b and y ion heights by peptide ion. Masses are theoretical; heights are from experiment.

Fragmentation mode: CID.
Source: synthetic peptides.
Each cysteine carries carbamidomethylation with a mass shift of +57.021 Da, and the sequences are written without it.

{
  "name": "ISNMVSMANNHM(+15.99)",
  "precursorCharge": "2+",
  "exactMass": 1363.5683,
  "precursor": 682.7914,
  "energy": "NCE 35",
  "masses": [303.112, 315.166, 417.155, 446.207, 525.712, 531.198, 545.275, 582.733, 600.268, 602.235, 626.249, 632.307, 733.276, 763.348, 820.308, 834.385, 919.376, 948.428, 1050.417, 1164.459, 1199.530],
  "heights": [2, 6, 3, 8, 1, 21, 22, 8, 4, 27, 4, 6, 20, 4, 100, 6, 34, 3, 6, 3, 4],
  "ann": ["y2", "b3", "y3", "b4", "y9^2", "y4", "b5", "y10^2", "b11^2", "y5", "y11^2", "b6", "y6", "b7", "y7", "b8", "y8", "b9", "y9", "y10", "b11"]
}

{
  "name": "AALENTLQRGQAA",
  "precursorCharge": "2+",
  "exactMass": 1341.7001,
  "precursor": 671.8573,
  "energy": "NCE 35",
  "masses": [256.166, 346.172, 385.208, 479.757, 499.251, 502.273, 527.786, 544.278, 591.815, 600.299, 627.333, 630.332, 636.339, 713.383, 743.416, 841.441, 844.464, 958.506, 997.543, 1054.564, 1087.549, 1182.623],
  "heights": [2, 4, 6, 2, 10, 21, 8, 4, 100, 15, 90, 16, 6, 4, 9, 9, 6, 10, 23, 6, 3, 5],
  "ann": ["b3", "y4", "b4", "y9^2", "b5", "y5", "b10^2", "y10^2", "b11^2", "b6", "b12^2", "y6", "y12^2", "b7", "y7", "b8", "y8", "y9", "b9", "b10", "y10", "b11"]
}

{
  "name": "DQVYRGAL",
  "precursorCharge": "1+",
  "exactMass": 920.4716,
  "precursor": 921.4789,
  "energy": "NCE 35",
  "masses": [343.161, 579.325, 662.326, 678.393, 719.347, 790.384, 806.452],
  "heights": [3, 2, 10, 2, 1, 4, 100],
  "ann": ["b3", "y5", "b5", "y6", "b6", "b7", "y7"]
}

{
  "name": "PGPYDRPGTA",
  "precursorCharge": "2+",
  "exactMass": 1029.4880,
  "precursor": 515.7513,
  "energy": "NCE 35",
  "masses": [155.081, 343.666, 345.177, 415.198, 420.704, 438.714, 467.225, 471.227, 501.278, 530.225, 616.305, 686.326, 779.368, 876.421, 933.442],
  "heights": [2, 1, 6, 4, 2, 100, 17, 20, 25, 15, 13, 7, 8, 18, 14],
  "ann": ["b2", "b6^2", "y4", "b4", "b8^2", "y8^2", "y9^2", "b9^2", "y5", "b5", "y6", "b6", "y7", "y8", "y9"]
}

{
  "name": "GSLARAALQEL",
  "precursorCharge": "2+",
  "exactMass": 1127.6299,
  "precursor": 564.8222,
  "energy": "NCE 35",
  "masses": [243.145, 258.145, 261.145, 314.182, 370.724, 389.203, 434.754, 485.283, 499.275, 502.287, 536.311, 556.320, 573.324, 627.357, 644.361, 740.441, 868.500, 997.543],
  "heights": [9, 4, 6, 1, 16, 9, 7, 12, 100, 9, 5, 15, 2, 21, 4, 27, 31, 6],
  "ann": ["b5^2", "b3", "y2", "b7^2", "b8^2", "y3", "b9^2", "b5", "b10^2", "y4", "y10^2", "b6", "y5", "b7", "y6", "b8", "b9", "b10"]
}